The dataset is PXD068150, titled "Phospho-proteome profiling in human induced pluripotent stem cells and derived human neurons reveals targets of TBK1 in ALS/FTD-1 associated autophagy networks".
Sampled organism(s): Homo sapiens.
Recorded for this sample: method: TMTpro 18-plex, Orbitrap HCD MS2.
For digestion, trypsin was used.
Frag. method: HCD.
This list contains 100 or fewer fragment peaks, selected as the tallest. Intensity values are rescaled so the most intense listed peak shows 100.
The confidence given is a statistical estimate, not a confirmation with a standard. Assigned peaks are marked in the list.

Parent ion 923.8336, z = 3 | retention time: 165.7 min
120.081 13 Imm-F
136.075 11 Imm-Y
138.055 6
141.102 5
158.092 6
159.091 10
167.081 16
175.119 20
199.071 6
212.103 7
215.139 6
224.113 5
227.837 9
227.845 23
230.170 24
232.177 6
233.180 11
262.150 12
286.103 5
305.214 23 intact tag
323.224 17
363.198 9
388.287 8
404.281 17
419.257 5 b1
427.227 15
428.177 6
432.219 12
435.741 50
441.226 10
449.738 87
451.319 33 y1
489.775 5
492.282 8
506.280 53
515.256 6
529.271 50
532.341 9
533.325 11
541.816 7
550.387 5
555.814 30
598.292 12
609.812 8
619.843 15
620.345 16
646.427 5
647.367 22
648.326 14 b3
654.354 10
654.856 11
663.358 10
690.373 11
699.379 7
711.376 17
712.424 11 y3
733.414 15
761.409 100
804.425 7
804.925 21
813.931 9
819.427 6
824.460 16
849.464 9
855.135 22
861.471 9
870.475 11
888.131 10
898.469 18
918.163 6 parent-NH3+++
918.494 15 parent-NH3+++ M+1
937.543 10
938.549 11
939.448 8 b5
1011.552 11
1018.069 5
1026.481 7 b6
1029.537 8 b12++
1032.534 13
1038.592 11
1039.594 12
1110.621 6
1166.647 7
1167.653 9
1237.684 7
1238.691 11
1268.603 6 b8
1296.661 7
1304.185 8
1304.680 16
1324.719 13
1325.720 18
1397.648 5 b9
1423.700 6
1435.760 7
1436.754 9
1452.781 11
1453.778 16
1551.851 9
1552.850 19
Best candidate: (+304.21)-NNDYQSIEELK(+304.21)DNFK(+304.21) (0.90)
Calculated monoisotopic mass: 2768.4803 Da | Share of listed intensity explained: 12% | Protein: Bromodomain-containing protein 7 (BRD7, Q9NPI1) | Location: 187-201 | Protein's organism: Homo sapiens | Measured neutral mass: 2768.479 Da | Stretches of unproven order: N2-D3, Y4-Q5, I7-E8, L10-D12, N13-F14